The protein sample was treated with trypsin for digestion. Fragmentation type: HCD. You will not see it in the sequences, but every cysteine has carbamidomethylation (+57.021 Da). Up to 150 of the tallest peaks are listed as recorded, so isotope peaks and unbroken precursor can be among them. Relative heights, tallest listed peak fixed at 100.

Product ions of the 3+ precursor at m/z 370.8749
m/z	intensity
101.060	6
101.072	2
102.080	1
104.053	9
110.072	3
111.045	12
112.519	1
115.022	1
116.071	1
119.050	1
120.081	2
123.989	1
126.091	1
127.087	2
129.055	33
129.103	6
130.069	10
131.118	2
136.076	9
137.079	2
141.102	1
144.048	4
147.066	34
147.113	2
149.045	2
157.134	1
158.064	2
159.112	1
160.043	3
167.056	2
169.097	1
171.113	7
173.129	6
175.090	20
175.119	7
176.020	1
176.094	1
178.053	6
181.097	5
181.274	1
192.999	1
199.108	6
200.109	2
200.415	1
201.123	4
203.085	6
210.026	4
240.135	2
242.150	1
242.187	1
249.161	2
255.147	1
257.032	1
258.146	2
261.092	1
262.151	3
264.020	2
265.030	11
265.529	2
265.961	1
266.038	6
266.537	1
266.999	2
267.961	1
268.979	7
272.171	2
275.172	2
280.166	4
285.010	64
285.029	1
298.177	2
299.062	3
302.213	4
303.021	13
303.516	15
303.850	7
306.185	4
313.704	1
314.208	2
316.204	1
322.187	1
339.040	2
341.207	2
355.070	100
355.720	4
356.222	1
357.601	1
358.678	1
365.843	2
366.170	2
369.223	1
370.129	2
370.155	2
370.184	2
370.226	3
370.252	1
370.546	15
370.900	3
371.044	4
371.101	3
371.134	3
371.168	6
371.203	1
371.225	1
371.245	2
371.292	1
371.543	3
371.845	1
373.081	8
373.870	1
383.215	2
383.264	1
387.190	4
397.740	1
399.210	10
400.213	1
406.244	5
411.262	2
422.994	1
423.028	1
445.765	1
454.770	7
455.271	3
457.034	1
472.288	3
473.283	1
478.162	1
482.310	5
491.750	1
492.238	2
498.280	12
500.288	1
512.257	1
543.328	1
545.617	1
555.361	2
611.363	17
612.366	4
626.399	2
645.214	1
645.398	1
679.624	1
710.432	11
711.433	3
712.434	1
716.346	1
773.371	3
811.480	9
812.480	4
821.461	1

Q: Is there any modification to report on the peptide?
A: No, none.

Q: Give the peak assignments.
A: 104.053: imm. M, 110.072: imm. H, 175.090: a2, 175.119: y1, 176.094: a2+i, 200.109: y3^2, 203.085: b2, 262.151: y2, 280.166: internal-PTV-18, 298.177: internal-PTV, 303.516: y8^3, 303.850: y8^3+i, 306.185: y5^2, 314.208: internal-TVL, 355.720: y6^2, 356.222: y6^2+i, 399.210: y3, 400.213: y3+i, 406.244: y7^2, 411.262: internal-PTVL, 445.765: y8-18^2, 454.770: y8^2, 455.271: y8^2+i, 498.280: y4, 611.363: y5, 612.366: y5+i, 710.432: y6, 711.433: y6+i, 712.434: y6+2i, 811.480: y7, 812.480: y7+i

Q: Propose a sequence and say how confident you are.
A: MAPTVLVHSR (very high)